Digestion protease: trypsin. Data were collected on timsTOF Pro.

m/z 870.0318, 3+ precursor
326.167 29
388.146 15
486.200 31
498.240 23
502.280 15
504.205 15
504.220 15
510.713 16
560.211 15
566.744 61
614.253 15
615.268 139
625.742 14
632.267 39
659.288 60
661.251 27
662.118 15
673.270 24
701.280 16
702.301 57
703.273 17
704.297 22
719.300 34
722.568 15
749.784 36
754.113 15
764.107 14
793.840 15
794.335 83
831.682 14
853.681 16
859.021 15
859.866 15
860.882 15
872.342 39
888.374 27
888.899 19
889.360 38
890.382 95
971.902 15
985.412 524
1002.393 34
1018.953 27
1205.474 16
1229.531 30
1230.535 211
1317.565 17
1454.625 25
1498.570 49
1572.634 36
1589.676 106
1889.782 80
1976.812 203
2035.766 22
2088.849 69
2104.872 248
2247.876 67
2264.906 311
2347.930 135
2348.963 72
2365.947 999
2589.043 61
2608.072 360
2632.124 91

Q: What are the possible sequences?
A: EITC[Carbamidomethyl]QSNGEWSSPFPTC[Carbamidomethyl]EGEHR (99%)

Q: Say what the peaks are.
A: 2365.947 is y20, 985.412 is y8, 2608.072 is parent, 2264.906 is y19, 2104.872 is y18, 1976.812 is y17, 615.268 is y10(2+), 2347.930 is y20-18, 1589.676 is y13, 1889.782 is y16, 2247.876 is y19-17, 566.744 is y9(2+), 702.301 is y12(2+), 632.267 is b5, 1572.634 is y13-17, 719.300 is b6, 486.200 is b4-18, 1229.531 is y10, 326.167 is b3-18, 498.240 is y4, 1205.474 is b10, 388.146 is int SNGE, 859.866 is y14(2+), 614.253 is b5-18

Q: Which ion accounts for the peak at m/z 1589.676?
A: The peak at m/z 1589.676 belongs to y13, i.e. the last 13 residues (WSSPFPTCEGEHR), charge 1+.

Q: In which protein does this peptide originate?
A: Complement factor H-like isoform X1 (LOC113064969, A0A6P6M5B8, Carassius auratus), residues 1023 to 1044.

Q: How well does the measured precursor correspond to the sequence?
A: The calculated m/z is 870.0324, so the error is -0.7 ppm.

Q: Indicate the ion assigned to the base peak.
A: The peak at m/z 2365.947 belongs to y20, i.e. the last 20 residues (TCQSNGEWSSPFPTCEGEHR), charge 1+.